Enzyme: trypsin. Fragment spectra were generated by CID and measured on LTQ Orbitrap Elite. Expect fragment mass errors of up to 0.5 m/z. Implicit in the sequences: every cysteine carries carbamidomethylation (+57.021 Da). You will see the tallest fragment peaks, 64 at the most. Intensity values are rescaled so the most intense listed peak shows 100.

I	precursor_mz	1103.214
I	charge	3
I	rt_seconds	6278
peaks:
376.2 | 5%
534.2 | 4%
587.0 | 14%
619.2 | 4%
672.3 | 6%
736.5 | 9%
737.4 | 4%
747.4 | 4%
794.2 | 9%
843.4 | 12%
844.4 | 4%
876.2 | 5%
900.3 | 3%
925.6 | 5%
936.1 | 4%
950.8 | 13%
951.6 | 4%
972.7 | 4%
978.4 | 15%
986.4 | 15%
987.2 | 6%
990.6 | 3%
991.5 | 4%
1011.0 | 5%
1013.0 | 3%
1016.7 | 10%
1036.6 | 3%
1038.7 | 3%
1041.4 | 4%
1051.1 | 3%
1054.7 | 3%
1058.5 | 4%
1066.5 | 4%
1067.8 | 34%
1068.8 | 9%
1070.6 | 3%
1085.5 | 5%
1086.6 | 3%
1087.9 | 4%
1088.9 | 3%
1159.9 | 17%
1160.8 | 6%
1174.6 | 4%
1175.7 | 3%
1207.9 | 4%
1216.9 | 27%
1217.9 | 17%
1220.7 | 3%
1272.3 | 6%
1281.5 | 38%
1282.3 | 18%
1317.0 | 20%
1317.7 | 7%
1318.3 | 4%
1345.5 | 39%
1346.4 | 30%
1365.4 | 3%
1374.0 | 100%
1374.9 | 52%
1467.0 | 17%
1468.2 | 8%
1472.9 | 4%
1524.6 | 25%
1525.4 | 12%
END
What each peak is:
587.0	y11++
736.5	y14++
794.2	y15++
843.4	y16++
900.3	y17++
950.8	y18++
986.4	y19++
1067.8	y20++
1159.9	y22++
1216.9	y23++
1281.5	y24++
1317.0	y25++
1345.5	y26++
1374.0	y27++
1467.0	y28++
978.4	y28+++
1524.6	y29++
1016.7	y29+++
376.2	b3
619.2	b5
747.4	b7
876.2	b8
990.6	b9
1174.6	b11
1085.5	b10-H2O
1175.7	b11 13C
Peptide matches:
1) LFDWGGAENLAYATLVDEGIPVRLSGEDSGR - firm, 99%
Modified residues: none
Intensity explained: 62%
Bonds covered: 16 of 30
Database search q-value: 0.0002
Measured neutral mass: 3306.620 Da